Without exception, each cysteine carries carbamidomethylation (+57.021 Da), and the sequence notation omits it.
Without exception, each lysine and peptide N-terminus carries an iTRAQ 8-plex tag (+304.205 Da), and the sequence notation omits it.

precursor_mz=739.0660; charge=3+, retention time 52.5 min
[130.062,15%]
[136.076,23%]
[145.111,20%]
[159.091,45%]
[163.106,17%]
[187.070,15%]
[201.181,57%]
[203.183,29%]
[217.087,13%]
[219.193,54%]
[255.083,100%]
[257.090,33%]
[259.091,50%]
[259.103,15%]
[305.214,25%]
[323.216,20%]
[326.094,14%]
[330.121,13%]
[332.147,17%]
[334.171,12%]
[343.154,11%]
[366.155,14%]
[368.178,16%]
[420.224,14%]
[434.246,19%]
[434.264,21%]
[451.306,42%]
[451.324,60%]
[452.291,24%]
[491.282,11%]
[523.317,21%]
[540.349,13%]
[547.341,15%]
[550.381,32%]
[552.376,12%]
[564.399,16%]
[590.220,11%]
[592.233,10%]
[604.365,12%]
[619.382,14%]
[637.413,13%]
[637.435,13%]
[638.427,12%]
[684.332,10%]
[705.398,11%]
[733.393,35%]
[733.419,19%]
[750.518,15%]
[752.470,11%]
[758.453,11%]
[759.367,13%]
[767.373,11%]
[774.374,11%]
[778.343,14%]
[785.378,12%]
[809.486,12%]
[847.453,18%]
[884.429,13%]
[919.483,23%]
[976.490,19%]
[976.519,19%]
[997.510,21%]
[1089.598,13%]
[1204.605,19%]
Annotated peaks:
451.324	y_1
550.381	y_2
637.413	y_3
547.341	b_2
604.365	b_3
733.393	b_4
919.483	b_5
976.490	b_6
1089.598	b_7
1204.605	b_8
159.091	immonium W
305.214	tag ion
Top candidate: ELGEWGLDNFLSVK [99%]
Chemical formula: C88[13C]14H159N23[15N]2O29; Mass error: -17.3 ppm; Backbone bonds with an ion: 10 of 13; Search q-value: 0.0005; Measured neutral mass: 2214.176 Da; Order not shown by the fragments: E1-L2, N9-L11

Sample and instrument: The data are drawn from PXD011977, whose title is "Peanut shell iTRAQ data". Sample: Arachis hypogaea. Recorded for this sample: run type: fraction series; material: shell; extract: high-pH reversed-phase peptide fraction; itraq channels: mixed treatment conditions. Cleavage enzyme: trypsin. The peptides were measured on TripleTOF 5600.